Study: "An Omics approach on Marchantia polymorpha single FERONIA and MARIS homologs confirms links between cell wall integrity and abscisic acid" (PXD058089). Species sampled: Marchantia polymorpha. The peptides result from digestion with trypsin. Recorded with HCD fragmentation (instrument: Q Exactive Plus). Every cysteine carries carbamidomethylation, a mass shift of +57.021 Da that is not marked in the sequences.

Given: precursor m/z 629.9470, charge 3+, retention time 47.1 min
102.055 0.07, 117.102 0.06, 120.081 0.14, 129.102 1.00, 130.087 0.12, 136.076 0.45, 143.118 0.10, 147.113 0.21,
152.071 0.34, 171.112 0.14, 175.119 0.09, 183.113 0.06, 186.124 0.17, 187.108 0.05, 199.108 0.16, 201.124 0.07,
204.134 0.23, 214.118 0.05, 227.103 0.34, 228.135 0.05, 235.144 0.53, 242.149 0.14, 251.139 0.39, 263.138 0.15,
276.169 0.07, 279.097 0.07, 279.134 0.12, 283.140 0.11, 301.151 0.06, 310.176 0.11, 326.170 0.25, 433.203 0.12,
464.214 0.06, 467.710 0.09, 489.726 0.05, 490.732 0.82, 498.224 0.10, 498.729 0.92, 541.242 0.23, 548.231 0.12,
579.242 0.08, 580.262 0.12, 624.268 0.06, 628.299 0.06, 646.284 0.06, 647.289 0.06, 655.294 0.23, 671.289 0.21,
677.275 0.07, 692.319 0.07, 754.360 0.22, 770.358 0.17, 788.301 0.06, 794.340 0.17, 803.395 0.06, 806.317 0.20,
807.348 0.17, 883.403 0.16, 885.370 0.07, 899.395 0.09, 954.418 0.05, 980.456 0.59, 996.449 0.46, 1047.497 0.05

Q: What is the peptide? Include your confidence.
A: DGKYDLDFKEEN(deam)NDGK
Match probability: 0.90
Alternative assignments: DGKYDLDFKEENN(deam)DGK [0.05]
Too few site-determining ions to place the modification firmly.

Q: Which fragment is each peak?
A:
- 129.102: y1-H2O
- 136.076: Y immonium
- 541.242: y9²⁺
- 204.134: y2
- 655.294: y11²⁺
- 147.113: y1
- 806.317: y7
- 794.340: y13²⁺
- 186.124: y2-H2O
- 807.348: b7
- 120.081: F immonium
- 130.087: y1-NH3
- 548.231: y5
- 433.203: y4
- 283.140: b3-H2O
- 467.710: y8²⁺
- 579.242: b5
- 102.055: E immonium
- 692.319: b6
- 677.275: y6
- 624.268: prec-NH3³⁺
- 301.151: b3
- 464.214: b4
- 788.301: y7-H2O
- 954.418: b8
- 187.108: y2-NH3

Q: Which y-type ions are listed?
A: y1, y2, y4, y5, y6, y7, y8, y9, y11 and y13.

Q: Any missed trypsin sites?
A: 2 altogether: after K3 and K9.

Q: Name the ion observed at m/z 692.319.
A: The peak at m/z 692.319 is the ion b6, which here means the first 6 residues (DGKYDL), charge 1+.